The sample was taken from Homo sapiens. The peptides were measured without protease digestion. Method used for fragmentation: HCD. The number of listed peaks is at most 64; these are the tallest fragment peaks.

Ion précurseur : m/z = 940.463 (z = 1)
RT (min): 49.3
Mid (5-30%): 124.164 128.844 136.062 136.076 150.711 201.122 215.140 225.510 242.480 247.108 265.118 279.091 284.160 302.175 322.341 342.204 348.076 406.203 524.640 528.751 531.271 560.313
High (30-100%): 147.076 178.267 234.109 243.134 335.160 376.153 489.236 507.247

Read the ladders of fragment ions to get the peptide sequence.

Since the precursor at m/z 940.463 has charge 1+, its neutral mass is 939.456 Da.

For the y series, read from the C-terminus and start from water plus a proton (19.018):
y1 147.076: +128.058 = Q
y2 234.109: +87.033 = S
y3 335.160: +101.051 = T
Intact peptide (MH+) less the final y ion: 605.30 = a gap (residues unknown)

b series, read from the N-terminus, beginning at a proton (1.007):
b2 243.134: +242.127 = a gap (could be E + L/I, or K + N, in either order)
b3 406.203: +163.069 = Y
b4 507.247: +101.044 = T

Given the precursor mass, the b ion at 507.247 and the y ion at 335.160 break bonds that are 99.06 apart: V

These steps get as far as [gap 242.127]YTVTSQ, leaving the gaps open.

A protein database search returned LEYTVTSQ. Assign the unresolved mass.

The gap of 242.127 is LE, calculated 242.127.
The peptide's calculated mass is 939.455 Da.

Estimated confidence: near certain
Peak labels: Y immonium = 136.076; y1 = 147.076; int(TV) = 201.122; a2 = 215.140; y2 = 234.109; b2 = 243.134; int(YT-H2O) = 247.108; int(YT) = 265.118; y3 = 335.160; b3 = 406.203; b4-H2O = 489.236; b4 = 507.247